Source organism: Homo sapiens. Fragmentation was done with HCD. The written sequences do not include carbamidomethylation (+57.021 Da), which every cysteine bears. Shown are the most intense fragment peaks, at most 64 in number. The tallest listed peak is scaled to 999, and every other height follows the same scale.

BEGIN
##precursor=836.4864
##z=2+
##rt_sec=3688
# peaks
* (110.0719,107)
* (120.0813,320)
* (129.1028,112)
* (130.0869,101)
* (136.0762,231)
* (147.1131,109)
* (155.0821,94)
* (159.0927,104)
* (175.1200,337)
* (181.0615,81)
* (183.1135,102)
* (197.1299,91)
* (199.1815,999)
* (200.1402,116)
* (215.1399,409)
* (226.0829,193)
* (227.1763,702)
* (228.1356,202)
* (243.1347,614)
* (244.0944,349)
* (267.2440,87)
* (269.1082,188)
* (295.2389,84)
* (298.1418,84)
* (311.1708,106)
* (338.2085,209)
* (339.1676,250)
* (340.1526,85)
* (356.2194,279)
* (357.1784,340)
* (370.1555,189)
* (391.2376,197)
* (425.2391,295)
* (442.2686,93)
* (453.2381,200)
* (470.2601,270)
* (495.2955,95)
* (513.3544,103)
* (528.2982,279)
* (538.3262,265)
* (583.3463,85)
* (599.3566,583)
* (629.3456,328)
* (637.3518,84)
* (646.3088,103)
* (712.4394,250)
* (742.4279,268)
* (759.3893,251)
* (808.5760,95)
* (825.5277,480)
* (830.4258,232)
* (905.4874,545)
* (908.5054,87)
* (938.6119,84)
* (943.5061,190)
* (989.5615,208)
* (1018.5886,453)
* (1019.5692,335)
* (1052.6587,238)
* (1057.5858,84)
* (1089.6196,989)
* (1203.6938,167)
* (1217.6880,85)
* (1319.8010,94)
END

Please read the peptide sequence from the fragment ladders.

From precursor m/z 836.4864 and charge 2+, the neutral mass comes to 1670.958 Da.

y ladder (C-terminus first), start = water + proton (19.018):
y1 147.1131: +128.0953 = K
y3 391.2376: +244.1245 = a gap (could be F + P, or L/I + M, in either order)
y4 528.2982: +137.0606 = H
y5 629.3456: +101.0474 = T
y6 742.4279: +113.0823 = L/I
y7 905.4874: +163.0595 = Y
y8 1018.5886: +113.1012 = L/I
y9 1089.6196: +71.0310 = A
Step from the last y ion to MH+: 582.35 = a stretch that the mass alone does not identify

Take a proton (1.007) as the start and read the b series from the N-terminus:
b2 227.1763: +226.1690 = tentatively L/I + L/I
b3 356.2194: +129.0431 = E
b4 470.2601: +114.0407 = N
b5 583.3463: +113.0862 = L/I

Result: {226.1690}ENLALYLTH{244.1245}K, incomplete where a mass is shown. Leu and Ile weigh the same, so both are written L.

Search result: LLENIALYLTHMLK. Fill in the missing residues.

The gap of 226.1690 is LL, calculated 226.168.
The gap of 244.1245 is ML, calculated 244.125.
Peptide mass: 1670.943 Da (calculated).

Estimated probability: 90%
Peak identities:
147.11  y1
391.24  y3
528.30  y4
629.35  y5
742.43  y6
905.49  y7
1018.59  y8
1089.62  y9
227.18  b2
356.22  b3
470.26  b4
583.35  b5
129.10  y1-H2O
130.09  y1-NH3
338.21  b3-H2O
453.24  b4-NH3
637.35  b6-NH3
199.18  a2
442.27  a4
197.13  int. LT-H2O
200.14  int. NI-CO
215.14  int. LT
226.08  int. EN-H2O
228.14  int. NI
243.13  int. LE
244.09  int. EN
269.11  int. HM
339.17  int. LEN-H2O
357.18  int. LEN
370.16  int. THM
110.07  Imm-H
136.08  Imm-Y